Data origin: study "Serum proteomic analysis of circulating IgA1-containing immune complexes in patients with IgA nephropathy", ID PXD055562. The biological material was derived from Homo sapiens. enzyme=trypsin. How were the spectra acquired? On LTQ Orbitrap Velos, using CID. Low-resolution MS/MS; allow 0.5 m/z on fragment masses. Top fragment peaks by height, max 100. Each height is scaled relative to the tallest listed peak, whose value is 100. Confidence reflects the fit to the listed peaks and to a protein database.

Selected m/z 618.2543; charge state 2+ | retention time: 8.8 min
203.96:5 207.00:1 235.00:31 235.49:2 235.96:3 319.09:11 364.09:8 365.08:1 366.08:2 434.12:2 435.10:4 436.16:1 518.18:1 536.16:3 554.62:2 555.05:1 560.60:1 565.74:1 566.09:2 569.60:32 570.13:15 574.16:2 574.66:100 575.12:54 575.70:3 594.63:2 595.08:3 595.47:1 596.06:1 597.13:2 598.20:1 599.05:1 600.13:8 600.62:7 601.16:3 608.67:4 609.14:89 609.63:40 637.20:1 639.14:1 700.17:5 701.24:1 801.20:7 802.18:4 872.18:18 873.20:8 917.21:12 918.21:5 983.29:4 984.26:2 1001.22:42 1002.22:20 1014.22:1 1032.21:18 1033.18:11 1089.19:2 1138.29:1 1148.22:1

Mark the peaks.
203.96 y2 +GK
319.09 y3 +D
434.12 y4 +D
700.17 y6 +CY
801.20 y7 +T
872.18 y8 +A
1001.22 y9 +E
569.60 y10^2 +H
235.00 b2 +PH
364.09 b3 +E
435.10 b4 +A
536.16 b5 +T
639.14 b6 +C
802.18 b7 +Y
917.21 b8 +D
1032.21 b9 +D
983.29 y9-H2O
609.14 prec-H2O^2
365.08 b3 M+1
436.16 b4 M+1
701.24 y6 M+1
873.20 y8 M+1
918.21 b8 M+1
1002.22 y9 M+1
1033.18 b9 M+1

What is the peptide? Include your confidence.
PHEATCYDDGK - 0.99

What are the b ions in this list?
b2, b3, b4, b5, b6, b7, b8 and b9.

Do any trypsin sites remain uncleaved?
Missed sites: 0.

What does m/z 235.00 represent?
What appears at m/z 235.00 is b2, namely the first 2 residues (PH), charge 1+.